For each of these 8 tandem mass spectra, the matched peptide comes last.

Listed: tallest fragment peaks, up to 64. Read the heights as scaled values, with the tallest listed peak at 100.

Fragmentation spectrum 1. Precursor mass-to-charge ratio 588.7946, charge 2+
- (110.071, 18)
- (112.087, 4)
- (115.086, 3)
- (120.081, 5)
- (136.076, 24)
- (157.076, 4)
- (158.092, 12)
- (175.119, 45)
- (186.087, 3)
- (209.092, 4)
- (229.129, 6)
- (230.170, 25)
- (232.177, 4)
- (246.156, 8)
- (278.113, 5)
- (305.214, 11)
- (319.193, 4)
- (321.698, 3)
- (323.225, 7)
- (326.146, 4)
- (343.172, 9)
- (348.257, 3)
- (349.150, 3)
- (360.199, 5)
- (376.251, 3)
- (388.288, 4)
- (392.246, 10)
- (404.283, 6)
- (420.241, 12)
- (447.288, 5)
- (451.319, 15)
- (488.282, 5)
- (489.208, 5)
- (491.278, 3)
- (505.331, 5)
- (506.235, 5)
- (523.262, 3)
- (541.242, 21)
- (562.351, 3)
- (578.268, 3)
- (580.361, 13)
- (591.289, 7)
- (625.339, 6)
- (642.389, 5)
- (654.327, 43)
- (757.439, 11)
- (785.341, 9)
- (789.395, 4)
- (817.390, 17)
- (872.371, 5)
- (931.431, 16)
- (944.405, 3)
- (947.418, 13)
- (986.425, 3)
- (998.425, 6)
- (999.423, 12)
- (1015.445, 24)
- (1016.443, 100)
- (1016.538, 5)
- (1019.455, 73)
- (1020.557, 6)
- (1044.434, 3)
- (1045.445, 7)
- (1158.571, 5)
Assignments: 175.119 is y1 | 654.327 is b3 | 136.076 is imm. Y | 541.242 is b2 | 817.390 is b4 | 931.431 is b5 | 158.092 is y1-NH3 | 305.214 is cleaved tag | 392.246 is b1 | 343.172 is y3-NH3 | 785.341 is y6 | 246.156 is y2 | 229.129 is y2-NH3 | 506.235 is y4-NH3 | 360.199 is y3 | 789.395 is a4 | 112.087 is imm. R-NH3 | 523.262 is y4 | 349.150 is internal YNA
Proposed peptide: [+304.2071]-SC[+45.9877]IYNAR
Assignment confidence: fairly high
Source protein: P2X purinoceptor 4 (P2rx4, Q9JJX6)
Residues: 216-222

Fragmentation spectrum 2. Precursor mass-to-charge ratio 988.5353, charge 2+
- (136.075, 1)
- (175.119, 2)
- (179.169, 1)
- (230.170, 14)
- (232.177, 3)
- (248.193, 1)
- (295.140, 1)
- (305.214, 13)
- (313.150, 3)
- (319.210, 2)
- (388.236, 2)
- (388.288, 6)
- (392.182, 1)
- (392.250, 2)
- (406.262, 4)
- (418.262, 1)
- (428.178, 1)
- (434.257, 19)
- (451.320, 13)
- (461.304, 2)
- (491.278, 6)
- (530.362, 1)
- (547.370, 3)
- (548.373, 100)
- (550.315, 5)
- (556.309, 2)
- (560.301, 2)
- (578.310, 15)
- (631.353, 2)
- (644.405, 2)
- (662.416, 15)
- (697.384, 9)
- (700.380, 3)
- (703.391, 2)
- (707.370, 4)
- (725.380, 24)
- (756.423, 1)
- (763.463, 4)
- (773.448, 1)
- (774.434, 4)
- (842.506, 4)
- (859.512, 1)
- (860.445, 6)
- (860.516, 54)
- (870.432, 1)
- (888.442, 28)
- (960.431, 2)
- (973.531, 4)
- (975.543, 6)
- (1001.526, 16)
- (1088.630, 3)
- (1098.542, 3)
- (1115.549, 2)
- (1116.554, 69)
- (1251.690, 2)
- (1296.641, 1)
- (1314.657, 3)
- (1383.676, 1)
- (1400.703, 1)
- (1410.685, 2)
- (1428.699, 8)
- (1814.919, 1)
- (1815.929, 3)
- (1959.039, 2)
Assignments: 548.373 is y2 | 1116.554 is b7 | 860.516 is y5 | 888.442 is b5 | 725.380 is b4 | 434.257 is b1 | 1001.526 is b6 | 662.416 is y3 | 578.310 is b3 | 451.320 is y1 | 305.214 is cleaved tag | 697.384 is a4 | 1428.699 is b10 | 491.278 is b2 | 975.543 is y6 | 860.445 is a5 | 550.315 is a3 | 406.262 is a1 | 763.463 is y4 | 842.506 is y5-H2O | 973.531 is a6 | 707.370 is b4-H2O | 1314.657 is b9 | 1098.542 is b7-H2O | 1088.630 is y7 | 313.150 is internal PTN | 560.301 is b3-H2O | 1251.690 is y8 | 1410.685 is b10-H2O | 644.405 is y3-H2O | 1400.703 is a10 | 1296.641 is b9-H2O | 295.140 is internal PTN-H2O | 530.362 is y2-H2O | 392.182 is internal YLD | 428.178 is internal DPTN | 136.075 is imm. Y | 870.432 is b5-H2O
Proposed peptide: [+304.2071]-EGSFYLDPTNPK[+304.2071]
Assignment confidence: high
Calculated monoisotopic mass: 1975.0548 Da
Error: +0.6 ppm
Bond coverage: 11 of 11
Source protein: Laminin subunit alpha-3 (Lama3, Q61789)
Residues: 1437-1448
Residues the ladder does not order: none

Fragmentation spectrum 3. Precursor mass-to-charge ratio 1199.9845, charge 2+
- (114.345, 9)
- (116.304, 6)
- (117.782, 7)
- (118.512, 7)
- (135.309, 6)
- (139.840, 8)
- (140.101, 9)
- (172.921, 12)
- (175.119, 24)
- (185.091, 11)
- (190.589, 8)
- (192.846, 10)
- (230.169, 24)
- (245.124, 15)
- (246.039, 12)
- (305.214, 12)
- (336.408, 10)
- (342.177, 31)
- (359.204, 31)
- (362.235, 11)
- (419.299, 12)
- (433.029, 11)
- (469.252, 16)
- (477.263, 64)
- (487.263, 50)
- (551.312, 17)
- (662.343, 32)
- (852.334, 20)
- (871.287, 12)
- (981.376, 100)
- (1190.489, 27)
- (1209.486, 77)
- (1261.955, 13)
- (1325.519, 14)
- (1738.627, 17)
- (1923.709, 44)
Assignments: 981.376 is y8 | 1209.486 is y10 | 477.263 is b2 | 487.263 is y4 | 662.343 is b4 | 359.204 is y3 | 342.177 is y3-NH3 | 175.119 is y1 | 852.334 is y7 | 469.252 is y4-H2O | 245.124 is y2-NH3 | 305.214 is cleaved tag | 185.091 is internal PS | 362.235 is b1
Proposed peptide: [+304.2071]-GDGQTC[+45.9877]YDIDEC[+45.9877]SEQPSR
Assignment confidence: fairly high
Source protein: Nidogen-1 (Nid1, P10493)
Residues: 701-718

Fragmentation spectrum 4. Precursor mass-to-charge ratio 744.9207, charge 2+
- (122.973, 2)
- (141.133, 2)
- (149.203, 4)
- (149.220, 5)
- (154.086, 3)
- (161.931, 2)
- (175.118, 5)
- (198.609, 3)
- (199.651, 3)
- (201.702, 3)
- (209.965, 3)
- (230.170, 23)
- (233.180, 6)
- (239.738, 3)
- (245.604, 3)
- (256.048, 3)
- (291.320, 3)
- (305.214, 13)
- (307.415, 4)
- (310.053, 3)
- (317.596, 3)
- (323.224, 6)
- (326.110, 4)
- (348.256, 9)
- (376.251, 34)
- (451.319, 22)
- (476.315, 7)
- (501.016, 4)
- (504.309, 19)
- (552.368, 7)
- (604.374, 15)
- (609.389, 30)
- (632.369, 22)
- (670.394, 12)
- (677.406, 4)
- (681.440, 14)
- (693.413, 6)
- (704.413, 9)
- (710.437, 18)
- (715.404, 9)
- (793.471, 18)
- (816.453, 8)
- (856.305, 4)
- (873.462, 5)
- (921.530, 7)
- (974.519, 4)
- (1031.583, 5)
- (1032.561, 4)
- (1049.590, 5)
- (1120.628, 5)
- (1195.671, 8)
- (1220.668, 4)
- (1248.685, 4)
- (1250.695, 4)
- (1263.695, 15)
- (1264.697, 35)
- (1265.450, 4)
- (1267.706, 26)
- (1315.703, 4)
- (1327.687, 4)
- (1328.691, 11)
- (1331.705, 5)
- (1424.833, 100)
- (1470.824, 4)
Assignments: 376.251 is b1 | 609.389 is y3 | 632.369 is b3 | 451.319 is y1 | 504.309 is b2 | 710.437 is y4 | 793.471 is y5-CH4SO | 604.374 is a3 | 305.214 is cleaved tag | 348.256 is a1 | 715.404 is b4-CH4SO | 816.453 is b5-CH4SO | 921.530 is y6-CH4SO | 552.368 is y2 | 476.315 is a2 | 693.413 is y4-NH3 | 1049.590 is y7-CH4SO | 974.519 is b7-CH4SO
Proposed peptide: [+304.2071]-AQQM[+15.9949]TGTK[+304.2071]
Assignment confidence: high
Calculated monoisotopic mass: 1487.8263 Da
Error: +0.4 ppm
Bond coverage: 7 of 7
Source protein: Disintegrin and metalloproteinase domain-containing protein 15 (Adam15, O88839)
Residues: 753-760
Residues the ladder does not order: none

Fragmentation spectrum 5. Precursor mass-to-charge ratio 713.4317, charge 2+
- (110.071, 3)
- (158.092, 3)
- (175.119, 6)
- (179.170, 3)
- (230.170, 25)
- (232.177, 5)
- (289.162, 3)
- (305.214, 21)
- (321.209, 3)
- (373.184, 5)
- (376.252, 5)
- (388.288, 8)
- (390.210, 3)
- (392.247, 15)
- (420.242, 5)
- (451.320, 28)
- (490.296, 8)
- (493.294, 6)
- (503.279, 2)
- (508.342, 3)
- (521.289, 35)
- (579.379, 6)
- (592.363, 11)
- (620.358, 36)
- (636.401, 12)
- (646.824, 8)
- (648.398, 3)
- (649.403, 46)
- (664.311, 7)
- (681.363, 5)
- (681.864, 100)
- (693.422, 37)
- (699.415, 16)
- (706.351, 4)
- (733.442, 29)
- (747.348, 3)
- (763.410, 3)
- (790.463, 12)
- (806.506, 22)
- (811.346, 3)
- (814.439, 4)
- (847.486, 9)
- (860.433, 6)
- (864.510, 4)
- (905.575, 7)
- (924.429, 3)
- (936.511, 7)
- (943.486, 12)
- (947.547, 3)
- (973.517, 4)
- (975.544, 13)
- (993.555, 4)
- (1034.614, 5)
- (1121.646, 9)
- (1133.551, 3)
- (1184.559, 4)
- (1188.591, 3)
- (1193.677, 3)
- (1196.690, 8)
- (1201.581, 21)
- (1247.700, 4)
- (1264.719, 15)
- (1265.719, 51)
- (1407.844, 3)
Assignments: 693.422 is y4 | 620.358 is b3 | 521.289 is b2 | 733.442 is b4 | 451.320 is y1 | 806.506 is y5 | 305.214 is cleaved tag | 392.247 is b1 | 975.544 is b7 | 636.401 is y3 | 790.463 is b5 | 592.363 is a3 | 847.486 is b6 | 905.575 is y6 | 579.379 is y2 | 493.294 is a2 | 1034.614 is y7 | 947.547 is a7 | 503.279 is b2-H2O
Proposed peptide: [+304.2071]-SEVLGGQK[+304.2071]
Assignment confidence: high
Calculated monoisotopic mass: 1424.8484 Da
Error: +0.3 ppm
Bond coverage: 7 of 7
Source protein: Tyrosine-protein kinase JAK1 (Jak1, P52332)
Residues: 485-492
Residues the ladder does not order: none

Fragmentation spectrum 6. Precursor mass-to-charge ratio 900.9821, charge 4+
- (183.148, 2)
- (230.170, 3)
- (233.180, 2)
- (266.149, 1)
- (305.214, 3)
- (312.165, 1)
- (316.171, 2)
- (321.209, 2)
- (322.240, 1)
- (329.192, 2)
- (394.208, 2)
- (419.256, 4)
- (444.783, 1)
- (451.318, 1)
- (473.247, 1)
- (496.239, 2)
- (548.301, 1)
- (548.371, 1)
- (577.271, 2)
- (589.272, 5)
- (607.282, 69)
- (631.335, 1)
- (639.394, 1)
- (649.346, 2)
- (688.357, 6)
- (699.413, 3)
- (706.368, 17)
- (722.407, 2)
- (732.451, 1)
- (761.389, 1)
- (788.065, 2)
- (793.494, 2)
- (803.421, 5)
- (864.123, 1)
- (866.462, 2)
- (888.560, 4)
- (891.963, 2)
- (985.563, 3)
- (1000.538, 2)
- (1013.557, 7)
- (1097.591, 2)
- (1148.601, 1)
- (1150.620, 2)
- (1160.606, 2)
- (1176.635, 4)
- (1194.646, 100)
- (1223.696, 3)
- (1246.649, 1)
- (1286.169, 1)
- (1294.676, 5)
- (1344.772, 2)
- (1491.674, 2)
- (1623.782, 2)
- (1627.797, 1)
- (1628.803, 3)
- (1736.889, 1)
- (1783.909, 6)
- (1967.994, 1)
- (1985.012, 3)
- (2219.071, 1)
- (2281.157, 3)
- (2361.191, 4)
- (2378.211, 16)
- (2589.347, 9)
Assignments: 706.368 is b5 | 2378.211 is y22 | 1013.557 is b8 | 688.357 is b5-H2O | 803.421 is b6 | 1294.676 is y24++ | 888.560 is y5 | 2361.191 is y22-NH3 | 2281.157 is y21 | 305.214 is cleaved tag | 985.563 is a8 | 1223.696 is b10 | 1985.012 is y18 | 649.346 is b4 | 394.208 is internal PPAQ | 1344.772 is y10 | 266.149 is internal PPA | 444.783 is y5++ | 548.371 is y2 | 548.301 is b3 | 451.318 is y1 | 1286.169 is y24-NH3++ | 631.335 is b4-H2O | 1967.994 is y18-NH3 | 732.451 is y4
Proposed peptide: [+304.2071]-GEGTGPPLPLPPAQPGAEGGGDRGAGDRPSPK[+304.2071]
Assignment confidence: fairly high
Calculated monoisotopic mass: 3599.8942 Da
Error: +1.4 ppm
Bond coverage: 13 of 31
Source protein: ATPase family AAA domain-containing protein 3A (Atad3a, Q925I1)
Residues: 12-43
Residues the ladder does not order: G1-G3, P7-L8, P9-L10, P12-Q14, P15-D22, R23-D27, P29-S30

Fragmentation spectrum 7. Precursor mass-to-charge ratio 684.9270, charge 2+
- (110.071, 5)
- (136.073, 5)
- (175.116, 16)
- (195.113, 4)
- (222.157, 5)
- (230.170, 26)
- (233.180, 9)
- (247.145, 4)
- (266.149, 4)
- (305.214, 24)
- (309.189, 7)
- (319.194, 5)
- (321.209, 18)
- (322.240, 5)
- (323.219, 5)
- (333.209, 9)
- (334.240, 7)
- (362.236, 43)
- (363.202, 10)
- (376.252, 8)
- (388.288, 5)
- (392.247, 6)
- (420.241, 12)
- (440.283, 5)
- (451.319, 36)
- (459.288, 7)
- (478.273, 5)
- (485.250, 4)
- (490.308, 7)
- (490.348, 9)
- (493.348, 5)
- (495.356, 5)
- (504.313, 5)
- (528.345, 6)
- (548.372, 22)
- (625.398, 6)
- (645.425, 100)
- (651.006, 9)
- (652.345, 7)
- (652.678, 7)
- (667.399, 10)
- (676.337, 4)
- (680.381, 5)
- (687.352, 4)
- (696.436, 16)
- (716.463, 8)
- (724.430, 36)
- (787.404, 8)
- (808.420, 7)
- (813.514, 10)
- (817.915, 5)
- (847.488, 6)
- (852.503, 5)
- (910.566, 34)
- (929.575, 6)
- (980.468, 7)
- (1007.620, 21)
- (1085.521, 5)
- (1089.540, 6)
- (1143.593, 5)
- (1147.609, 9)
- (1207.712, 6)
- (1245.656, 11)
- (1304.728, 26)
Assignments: 645.425 is y3 | 362.236 is b1 | 724.430 is b5 | 451.319 is y1 | 910.566 is y6 | 305.214 is cleaved tag | 548.372 is y2 | 1007.620 is y7 | 696.436 is a5 | 813.514 is y5 | 363.202 is internal PPPA | 716.463 is y4 | 459.288 is b2 | 334.240 is a1 | 528.345 is a3 | 504.313 is y7++ | 195.113 is internal PP | 266.149 is internal PPA
Proposed peptide: [+304.2071]-GPPPAPPK[+304.2071]
Assignment confidence: high
Calculated monoisotopic mass: 1367.8422 Da
Error: -2.0 ppm
Bond coverage: 7 of 7
Source protein: Ras association (RalGDS/AF-6) and pleckstrin homology domains 1 (Raph1, F2Z3U3)
Residues: 1248-1255
Residues the ladder does not order: none

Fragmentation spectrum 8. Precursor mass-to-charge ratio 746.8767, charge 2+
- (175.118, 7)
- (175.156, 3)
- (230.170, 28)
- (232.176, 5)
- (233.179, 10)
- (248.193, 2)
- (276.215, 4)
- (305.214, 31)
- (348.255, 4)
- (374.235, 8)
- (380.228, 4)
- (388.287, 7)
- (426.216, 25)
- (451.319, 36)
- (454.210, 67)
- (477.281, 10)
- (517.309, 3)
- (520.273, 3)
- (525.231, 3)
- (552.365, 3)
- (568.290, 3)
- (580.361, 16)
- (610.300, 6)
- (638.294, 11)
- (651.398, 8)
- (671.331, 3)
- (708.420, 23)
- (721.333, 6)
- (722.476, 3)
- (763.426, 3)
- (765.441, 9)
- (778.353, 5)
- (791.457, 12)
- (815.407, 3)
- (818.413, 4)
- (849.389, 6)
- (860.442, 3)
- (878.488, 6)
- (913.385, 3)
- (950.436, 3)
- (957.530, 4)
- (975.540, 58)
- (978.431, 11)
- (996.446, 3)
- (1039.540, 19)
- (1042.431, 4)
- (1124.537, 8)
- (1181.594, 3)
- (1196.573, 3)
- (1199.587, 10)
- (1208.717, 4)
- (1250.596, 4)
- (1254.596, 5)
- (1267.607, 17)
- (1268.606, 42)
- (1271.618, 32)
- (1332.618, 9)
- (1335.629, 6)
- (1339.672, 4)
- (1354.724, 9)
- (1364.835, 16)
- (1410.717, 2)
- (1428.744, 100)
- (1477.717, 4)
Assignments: 454.210 is b1 | 975.540 is y7-CH4SO | 451.319 is y1 | 305.214 is cleaved tag | 426.216 is a1 | 708.420 is y4 | 1039.540 is y7 | 580.361 is y2 | 791.457 is y5-CH4SO | 638.294 is b3 | 978.431 is b7-CH4SO | 651.398 is y3 | 849.389 is b6-CH4SO | 721.333 is b4-CH4SO | 610.300 is a3 | 878.488 is y6-CH4SO | 778.353 is b5-CH4SO | 1042.431 is b7 | 913.385 is b6 | 520.273 is y7++
Proposed peptide: [+304.2071]-C[+45.9877]PSM[+15.9949]GAEK[+304.2071]
Assignment confidence: fairly high
Source protein: Glycylpeptide N-tetradecanoyltransferase 1 (Nmt1, O70310)
Residues: 483-490

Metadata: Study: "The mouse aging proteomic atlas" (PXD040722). Source species: Mus musculus. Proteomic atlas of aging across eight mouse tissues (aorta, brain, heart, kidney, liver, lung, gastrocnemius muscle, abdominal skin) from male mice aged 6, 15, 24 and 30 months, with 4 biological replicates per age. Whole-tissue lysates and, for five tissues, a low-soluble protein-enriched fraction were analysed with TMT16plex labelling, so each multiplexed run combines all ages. The peptides come from proteins digested with trypsin. Instrument: Orbitrap Fusion Lumos.